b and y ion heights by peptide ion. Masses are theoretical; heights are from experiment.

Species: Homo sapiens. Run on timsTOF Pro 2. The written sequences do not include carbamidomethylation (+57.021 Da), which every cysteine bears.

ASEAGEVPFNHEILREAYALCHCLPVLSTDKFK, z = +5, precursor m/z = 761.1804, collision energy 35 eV
269.155; 98 y(4)^2
288.119; 72 b(3)
294.181; 74 y(2)
359.156; 70 b(4)
363.195; 66 y(6)^2
416.178; 63 b(5)
422.276; 7 y(3)
517.798; 100 y(9)^2
537.303; 55 y(4)
545.220; 99 b(6)
574.340; 100 y(10)^2
638.351; 71 y(5)
644.289; 18 b(7)
654.355; 70 y(11)^2
722.884; 7 y(12)^2
725.383; 83 y(6)
741.341; 93 b(8)
838.467; 76 y(7)
859.442; 86 y(14)^2
937.535; 62 y(8)
976.492; 81 y(16)^2
1012.011; 68 y(17)^2
1034.588; 76 y(9)
1043.005; 95 b(19)^2
1147.672; 50 y(10)
1211.125; 50 y(20)^2
1307.703; 30 y(11)

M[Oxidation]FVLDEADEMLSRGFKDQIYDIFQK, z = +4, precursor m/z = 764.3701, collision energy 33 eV
295.111; 39 b(2)
394.180; 100 b(3)
422.240; 53 y(3)
507.264; 81 b(4)
535.324; 70 y(4)
622.291; 53 b(5)
649.343; 42 y(10)^2
650.351; 29 y(5)
751.333; 28 b(6)
751.388; 5 y(12)^2
813.414; 48 y(6)
872.954; 10 y(14)^2
926.498; 52 y(7)
929.497; 33 y(15)^2
937.397; 34 b(8)
995.017; 51 y(16)^2
1064.988; 57 b(18)^2
1066.440; 26 b(9)
1117.052; 41 y(18)^2
1121.530; 23 b(19)^2
1169.584; 27 y(9)
1274.605; 21 y(21)^2
1297.679; 22 y(10)
1317.117; 39 b(22)^2
1331.147; 42 y(22)^2

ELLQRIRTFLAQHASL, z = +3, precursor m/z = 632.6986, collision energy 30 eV
290.171; 18 y(3)
427.230; 20 y(4)
494.267; 21 y(9)^2
572.317; 21 y(10)^2
671.404; 13 b(11)^2
735.433; 45 b(12)^2
739.410; 29 y(7)
803.962; 100 b(13)^2
839.481; 22 b(14)^2
886.478; 18 y(8)

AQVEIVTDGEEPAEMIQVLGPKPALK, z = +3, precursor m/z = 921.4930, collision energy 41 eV
299.171; 48 b(3)
428.214; 59 b(4)
541.298; 68 b(5)
640.366; 43 b(6)
653.434; 48 y(6)
710.456; 22 y(7)
741.414; 84 b(7)
747.939; 97 y(14)^2
796.466; 6 y(15)^2
856.441; 54 b(8)
860.987; 49 y(16)^2
913.463; 6 b(9)
922.608; 24 y(9)
925.508; 8 y(17)^2
954.019; 68 y(18)^2
1011.532; 100 y(19)^2
1042.505; 36 b(10)
1050.667; 30 y(10)
1062.056; 62 y(20)^2
1111.590; 33 y(21)^2
1163.751; 46 y(11)
1168.133; 78 y(22)^2
1232.654; 61 y(23)^2
1282.188; 44 y(24)^2

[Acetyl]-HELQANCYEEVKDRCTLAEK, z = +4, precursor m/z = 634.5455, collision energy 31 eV
275.635; 35 b(4)^2
309.119; 100 b(2)
347.193; 39 y(3)
368.175; 70 b(6)^2
422.203; 52 b(3)
439.232; 60 y(7)^2
496.745; 53 y(8)^2
550.262; 73 b(4)
560.793; 85 y(9)^2
610.327; 55 y(10)^2
621.299; 22 b(5)
674.848; 68 y(11)^2
735.342; 50 b(6)
739.369; 64 y(12)^2
820.901; 55 y(13)^2
829.859; 54 b(13)^2
877.456; 34 y(7)
895.373; 37 b(7)
900.916; 28 y(14)^2
957.938; 40 y(15)^2
992.483; 37 y(8)
1057.486; 27 y(17)^2
1114.028; 31 y(18)^2

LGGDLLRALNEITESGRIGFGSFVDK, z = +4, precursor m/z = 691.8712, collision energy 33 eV
361.208; 87 y(3)
398.737; 66 b(8)^2
456.245; 52 b(5)
508.277; 41 y(4)
512.301; 37 b(10)^2
576.822; 92 b(11)^2
595.309; 36 y(5)
635.333; 30 y(12)^2
683.888; 77 b(13)^2
699.854; 44 y(13)^2
725.430; 25 b(7)
750.378; 100 y(14)^2
796.468; 82 b(8)
806.920; 67 y(15)^2
856.420; 65 y(8)
909.552; 41 b(9)
928.463; 36 y(17)^2
969.504; 85 y(9)
983.539; 31 b(19)^2
1023.595; 37 b(10)
1152.637; 47 b(11)
1269.659; 10 y(12)

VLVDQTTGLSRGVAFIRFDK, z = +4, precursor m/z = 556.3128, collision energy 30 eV
262.140; 22 y(2)
648.365; 21 y(11)^2
678.393; 18 y(5)
733.417; 78 y(13)^2
783.941; 19 y(14)^2
825.462; 13 y(6)
829.467; 29 b(16)^2
834.465; 100 y(15)^2
896.499; 16 y(7)
898.494; 28 y(16)^2
956.008; 35 y(17)^2
1005.542; 22 y(18)^2

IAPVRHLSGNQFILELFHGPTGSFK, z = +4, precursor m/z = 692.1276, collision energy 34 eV
269.179; 32 b(5)^2
381.213; 35 y(3)
415.711; 100 y(8)^2
523.299; 81 b(10)^2
537.351; 44 b(5)
539.282; 45 y(5)
545.788; 69 y(10)^2
587.328; 57 b(11)^2
610.309; 63 y(11)^2
636.335; 45 y(6)
666.851; 48 y(12)^2
674.410; 55 b(6)
693.357; 91 y(7)
717.404; 62 b(13)^2
723.393; 38 y(13)^2
796.927; 32 y(14)^2
830.416; 19 y(8)
838.468; 88 b(15)^2
860.956; 13 y(15)^2
946.489; 68 y(17)^2
977.484; 42 y(9)
1045.590; 38 b(10)
1173.649; 26 b(11)
1326.706; 20 y(24)^2
1332.695; 45 y(12)

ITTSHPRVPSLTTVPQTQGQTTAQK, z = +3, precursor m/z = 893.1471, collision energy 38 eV
540.278; 40 b(5)
548.304; 100 y(5)
594.304; 70 y(11)^2
643.839; 92 y(12)^2
645.862; 45 b(12)^2
696.386; 46 b(13)^2
745.920; 44 b(14)^2
858.476; 55 b(16)^2
892.500; 42 b(8)
893.471; 81 y(17)^2
973.029; 48 b(18)^2
1116.093; 56 b(21)^2
1166.616; 44 b(22)^2
1187.601; 54 y(11)
1189.669; 44 b(11)
1286.670; 57 y(12)

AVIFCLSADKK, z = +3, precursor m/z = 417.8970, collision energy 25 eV
461.272; 58 y(4)
541.289; 100 y(9)^2
548.304; 82 y(5)
661.388; 29 y(6)
821.419; 50 y(7)
968.487; 46 y(8)